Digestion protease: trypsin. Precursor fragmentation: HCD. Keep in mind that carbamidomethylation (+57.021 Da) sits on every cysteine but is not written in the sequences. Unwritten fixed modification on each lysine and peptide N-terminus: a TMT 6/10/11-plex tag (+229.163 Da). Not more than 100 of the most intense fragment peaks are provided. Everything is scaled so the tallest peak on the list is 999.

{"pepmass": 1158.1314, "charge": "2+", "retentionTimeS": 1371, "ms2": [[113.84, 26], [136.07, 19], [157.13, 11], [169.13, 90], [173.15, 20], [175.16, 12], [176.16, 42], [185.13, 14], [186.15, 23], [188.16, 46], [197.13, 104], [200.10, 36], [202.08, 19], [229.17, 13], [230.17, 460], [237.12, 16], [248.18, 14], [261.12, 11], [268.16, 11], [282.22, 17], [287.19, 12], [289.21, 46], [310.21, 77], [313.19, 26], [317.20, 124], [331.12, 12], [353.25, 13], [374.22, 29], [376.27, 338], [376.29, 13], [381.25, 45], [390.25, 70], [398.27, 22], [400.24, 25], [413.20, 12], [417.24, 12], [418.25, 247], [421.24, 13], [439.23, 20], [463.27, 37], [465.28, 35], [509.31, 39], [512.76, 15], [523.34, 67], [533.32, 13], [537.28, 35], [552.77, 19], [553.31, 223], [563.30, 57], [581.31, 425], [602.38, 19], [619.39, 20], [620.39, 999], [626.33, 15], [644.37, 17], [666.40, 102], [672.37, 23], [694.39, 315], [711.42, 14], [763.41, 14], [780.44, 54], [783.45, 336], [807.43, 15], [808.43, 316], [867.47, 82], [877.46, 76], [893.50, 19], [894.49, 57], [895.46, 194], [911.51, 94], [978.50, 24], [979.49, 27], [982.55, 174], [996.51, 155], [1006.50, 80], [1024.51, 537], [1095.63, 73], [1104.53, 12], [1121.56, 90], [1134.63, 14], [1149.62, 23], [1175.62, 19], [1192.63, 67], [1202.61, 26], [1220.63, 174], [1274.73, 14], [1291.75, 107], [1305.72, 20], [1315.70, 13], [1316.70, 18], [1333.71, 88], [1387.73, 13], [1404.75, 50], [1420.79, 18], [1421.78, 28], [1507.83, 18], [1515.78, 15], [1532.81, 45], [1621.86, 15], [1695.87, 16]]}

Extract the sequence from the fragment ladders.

The precursor m/z of 1158.1314 at charge 2+ translates to a neutral mass of 2314.248 Da.

y ions, from the C-terminus, starting at water plus a proton (19.018):
y1 376.27: +357.25 = K(+229.16)
y2 523.34: +147.07 = F
y3 620.39: +97.05 = P
y4 783.45: +163.06 = Y
y5 911.51: +128.06 = Q
y6 982.55: +71.04 = A
y7 1095.63: +113.08 = L/I
y9 1291.75: +196.12 = a gap that could be P + V
y10 1420.79: +129.04 = E
y11 1507.83: +87.04 = S
y12 1621.86: +114.03 = N
Final y -> MH+: 693.40 = a gap (residues unknown)

We read the b series from the N-terminus, starting from a proton (1.007):
b1 317.20: +316.19 = S with the terminal +229.16
b2 418.25: +101.05 = T
b3 581.31: +163.06 = Y
b4 694.39: +113.08 = L/I
b5 808.43: +114.04 = N
b6 895.46: +87.03 = S
b7 1024.51: +129.05 = E
b8 1121.56: +97.05 = P
b9 1220.63: +99.07 = V
b10 1333.71: +113.08 = L/I
b11 1404.75: +71.04 = A
b12 1532.81: +128.06 = Q
b13 1695.87: +163.06 = Y
What is left from the last b ion to MH+ less water: 601.37 = a gap (residues unknown)

Assigned peptide STYLNSEPVIAQYPFK, theoretical mass 2314.261 Da. The mass differences alone cannot distinguish L from I.

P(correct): 0.99
What each peak is:
620.39	y_3
1024.51	b_7
230.17	intact tag
581.31	b_3
376.27	y_1
783.45	y_4
808.43	b_5
694.39	b_4
418.25	b_2
553.31	a_3
895.46	b_6
982.55	y_6
1220.63	b_9
996.51	a_7
317.20	b_1
1291.75	y_9
197.13	int(PV)
666.40	a_4
911.51	y_5
1121.56	b_8
169.13	int(PV-CO)
1333.71	b_10
867.47	a_6
1006.50	b_7-H2O
310.21	int(PVI)
877.46	b_6-H2O
1095.63	y_7
390.25	a_2
1192.63	a_9
523.34	y_2
563.30	b_3-H2O
894.49	y_5-NH3
780.44	a_5
1404.75	b_11
289.21	a_1
1532.81	b_12
381.25	int(PVIA)
200.10	int(AQ)
313.19	int(IAQ)
1202.61	b_9-H2O
400.24	b_2-H2O
672.37	int(PVIAQY)
1149.62	prec-NH3²⁺
1305.72	a_10
136.07	immonium Y
602.38	y_3-H2O
202.08	int(NS)
1316.70	b_10-H2O isotope
1507.83	y_11
1420.79	y_10
1695.87	b_13
1621.86	y_12
1515.78	b_12-NH3
1274.73	y_9-NH3
185.13	int(IA)
1387.73	b_11-NH3
1315.70	b_10-H2O
413.20	int(SEPV)
331.12	int(NSE)
1104.53	b_8-NH3
157.13	int(IA-CO)
261.12	int(YP)